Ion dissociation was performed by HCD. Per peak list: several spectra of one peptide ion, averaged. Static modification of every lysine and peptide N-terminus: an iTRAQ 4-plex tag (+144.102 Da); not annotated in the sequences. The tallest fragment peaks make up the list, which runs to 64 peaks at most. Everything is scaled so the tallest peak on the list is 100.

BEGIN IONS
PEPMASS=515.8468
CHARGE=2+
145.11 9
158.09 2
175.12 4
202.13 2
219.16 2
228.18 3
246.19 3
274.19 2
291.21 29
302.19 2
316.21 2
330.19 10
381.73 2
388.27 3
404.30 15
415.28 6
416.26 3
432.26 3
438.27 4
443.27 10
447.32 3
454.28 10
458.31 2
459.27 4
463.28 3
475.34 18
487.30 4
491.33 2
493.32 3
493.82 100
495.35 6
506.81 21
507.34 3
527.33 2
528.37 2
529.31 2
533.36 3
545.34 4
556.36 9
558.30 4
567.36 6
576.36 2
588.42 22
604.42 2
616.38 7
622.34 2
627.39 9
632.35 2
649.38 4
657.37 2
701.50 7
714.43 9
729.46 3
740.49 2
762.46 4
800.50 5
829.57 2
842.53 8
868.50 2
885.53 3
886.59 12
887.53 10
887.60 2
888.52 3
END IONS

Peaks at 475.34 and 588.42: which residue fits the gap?
Gap of 113.08 observed, consistent with residue mass 113.08 for leucine or isoleucine (L/I).

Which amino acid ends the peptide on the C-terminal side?
Lysine, K.

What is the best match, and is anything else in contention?
GQILALK
Probability: 0.99
Other possibilities: none close

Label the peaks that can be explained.
- y1, 291.21
- y2, 404.30
- y3, 475.34
- y4, 588.42
- y5, 701.50
- y6, 829.57
- b1, 202.13
- b2, 330.19
- b3, 443.27
- b4, 556.36
- b5, 627.39
- y1-NH3, 274.19
- y3-NH3, 458.31
- a2, 302.19
- a4, 528.37
- intact tag, 145.11

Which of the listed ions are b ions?
b1, b2, b3, b4 and b5.

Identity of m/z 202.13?
Identity of m/z 202.13: b1 - the first residue (G), charge 1+.

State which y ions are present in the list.
y1, y2, y3, y4, y5 and y6.